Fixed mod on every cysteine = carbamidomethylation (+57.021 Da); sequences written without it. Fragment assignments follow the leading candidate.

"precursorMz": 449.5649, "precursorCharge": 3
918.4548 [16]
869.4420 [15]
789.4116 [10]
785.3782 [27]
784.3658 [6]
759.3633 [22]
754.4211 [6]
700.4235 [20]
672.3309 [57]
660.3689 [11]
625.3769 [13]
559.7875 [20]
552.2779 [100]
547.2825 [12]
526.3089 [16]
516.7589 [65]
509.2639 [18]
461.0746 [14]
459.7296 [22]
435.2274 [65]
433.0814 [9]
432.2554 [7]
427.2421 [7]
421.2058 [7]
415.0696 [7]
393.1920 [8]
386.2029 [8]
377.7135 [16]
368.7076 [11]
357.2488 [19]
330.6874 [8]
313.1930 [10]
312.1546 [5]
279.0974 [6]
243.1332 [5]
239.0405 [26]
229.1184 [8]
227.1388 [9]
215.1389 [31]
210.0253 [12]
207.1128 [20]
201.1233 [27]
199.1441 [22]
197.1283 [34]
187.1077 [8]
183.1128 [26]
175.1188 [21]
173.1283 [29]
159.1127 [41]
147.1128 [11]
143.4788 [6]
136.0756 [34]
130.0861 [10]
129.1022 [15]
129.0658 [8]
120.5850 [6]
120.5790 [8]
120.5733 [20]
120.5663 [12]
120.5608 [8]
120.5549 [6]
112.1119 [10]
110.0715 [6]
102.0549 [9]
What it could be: no reliable match
Neutral mass: 1345.673 Da

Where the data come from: Taxon: Caenorhabditis elegans. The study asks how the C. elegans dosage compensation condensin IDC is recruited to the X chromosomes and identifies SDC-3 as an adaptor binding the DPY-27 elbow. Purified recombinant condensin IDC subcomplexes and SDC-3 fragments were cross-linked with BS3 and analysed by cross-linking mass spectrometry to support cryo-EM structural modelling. The sample: treatment: BS3 cross-linking; dose: 0.5 mM BS3; extract: in-gel trypsin digest of cross-linked bands. The peptides come from proteins digested with trypsin. Mass spectrometer: Orbitrap Ascend.